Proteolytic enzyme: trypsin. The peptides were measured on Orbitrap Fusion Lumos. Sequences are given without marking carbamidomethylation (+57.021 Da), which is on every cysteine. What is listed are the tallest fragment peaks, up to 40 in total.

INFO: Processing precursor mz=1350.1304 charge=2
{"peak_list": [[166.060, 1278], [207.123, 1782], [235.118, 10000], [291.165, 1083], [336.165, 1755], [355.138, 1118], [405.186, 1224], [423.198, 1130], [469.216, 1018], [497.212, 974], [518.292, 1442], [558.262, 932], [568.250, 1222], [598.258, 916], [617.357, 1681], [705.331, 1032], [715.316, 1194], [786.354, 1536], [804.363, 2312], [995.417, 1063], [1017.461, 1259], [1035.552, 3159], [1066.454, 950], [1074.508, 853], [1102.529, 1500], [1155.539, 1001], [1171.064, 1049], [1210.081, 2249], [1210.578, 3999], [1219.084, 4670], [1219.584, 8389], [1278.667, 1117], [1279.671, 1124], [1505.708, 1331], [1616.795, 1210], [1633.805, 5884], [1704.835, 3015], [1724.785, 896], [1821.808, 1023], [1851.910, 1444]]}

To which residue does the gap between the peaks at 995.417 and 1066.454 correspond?
Taking the difference yields 71.037, in agreement with alanine (A), residue mass 71.037.

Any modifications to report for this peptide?
No, nothing to report.

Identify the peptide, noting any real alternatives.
{"FDPHTSYFAPEEKDRFDVNISGK": "99%"}

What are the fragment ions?
235.118 is internal PH | 1219.584 is y21^2+ isotope | 1633.805 is y14 | 1219.084 is y21^2+ | 1210.578 is y21-NH3^2+ | 1035.552 is y9 | 1704.835 is y15 | 1210.081 is y21-H2O^2+ | 207.123 is internal PH-CO | 336.165 is internal PHT | 617.357 is y6 | 1851.910 is y16 | 518.292 is y5 | 423.198 is internal PHTS | 1279.671 is y11 isotope | 1278.667 is y11 | 291.165 is y3 | 995.417 is b8 | 469.216 is a4 | 497.212 is b4 | 1066.454 is b9 | 598.258 is b5

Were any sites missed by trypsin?
Uncut after K13 and R15; total 2.

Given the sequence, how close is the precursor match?
-7.4 ppm, based on a calculated m/z of 1350.1404.